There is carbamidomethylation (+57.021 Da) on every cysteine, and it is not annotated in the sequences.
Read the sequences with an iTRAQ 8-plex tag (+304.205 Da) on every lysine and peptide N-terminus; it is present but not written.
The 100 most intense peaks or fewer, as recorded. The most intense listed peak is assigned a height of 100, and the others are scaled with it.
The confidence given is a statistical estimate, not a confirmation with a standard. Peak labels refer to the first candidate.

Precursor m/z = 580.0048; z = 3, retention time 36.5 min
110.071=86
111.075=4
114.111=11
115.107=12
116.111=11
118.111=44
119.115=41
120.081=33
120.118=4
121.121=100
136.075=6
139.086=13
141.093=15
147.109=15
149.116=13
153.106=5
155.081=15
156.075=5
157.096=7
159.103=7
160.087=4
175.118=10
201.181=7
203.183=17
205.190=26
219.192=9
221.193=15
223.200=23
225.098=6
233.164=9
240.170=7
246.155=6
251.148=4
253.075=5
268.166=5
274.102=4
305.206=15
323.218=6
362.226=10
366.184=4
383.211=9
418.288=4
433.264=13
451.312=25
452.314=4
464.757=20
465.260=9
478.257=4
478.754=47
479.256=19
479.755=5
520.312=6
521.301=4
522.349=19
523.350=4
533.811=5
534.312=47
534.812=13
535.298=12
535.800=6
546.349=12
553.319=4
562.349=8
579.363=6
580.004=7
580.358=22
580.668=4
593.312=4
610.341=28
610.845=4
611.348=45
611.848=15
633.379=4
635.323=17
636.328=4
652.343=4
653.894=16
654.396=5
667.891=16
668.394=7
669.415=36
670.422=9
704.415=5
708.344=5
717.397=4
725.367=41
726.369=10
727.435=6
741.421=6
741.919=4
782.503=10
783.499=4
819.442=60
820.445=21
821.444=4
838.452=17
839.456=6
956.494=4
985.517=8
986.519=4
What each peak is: 451.312 y1 +K; 522.349 y2 +A; 669.415 y3 +F; 782.503 y4 +L; 553.319 y7^2+ +ADH; 362.226 b1 +G; 433.264 b2 +A; 546.349 b3 +I; 633.379 b4 +S; 704.415 b5 +A; 819.442 b6 +D; 956.494 b7 +H; 478.754 b7^2+; 535.298 b8^2+ +L; 580.004 precursor^3+; 274.102 int SAD; 110.071 imm(H); 114.111 tag reporter; 115.107 tag reporter; 116.111 tag reporter; 118.111 tag reporter; 119.115 tag reporter; 120.118 tag reporter; 121.121 tag reporter; 111.075 imm(H) isotope; 452.314 y1 isotope; 479.256 b7^2+ isotope; 479.755 b7^2+ 2nd isotope; 523.350 y2 isotope; 535.800 b8^2+ isotope; 670.422 y3 isotope; 820.445 b6 isotope; 821.444 b6 2nd isotope
Peptide call: GAISADHLFAK [very strong, 99%]
Calculated monoisotopic mass: 1737.0035 Da; Share of listed intensity explained: 47%; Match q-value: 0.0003; Protein: Spz1 (G5CJW3); Position in protein: 80-90; Neutral mass: 1736.993 Da; Order not shown by the fragments: none

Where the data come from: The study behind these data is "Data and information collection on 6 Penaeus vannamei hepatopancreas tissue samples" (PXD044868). Source species: Penaeus vannamei. Conditions of this sample: material: hepatopancreas; treatment: white spot syndrome virus infection; time: 12 h post infection. Proteolysis: trypsin. What were the spectra measured on? Q Exactive HF.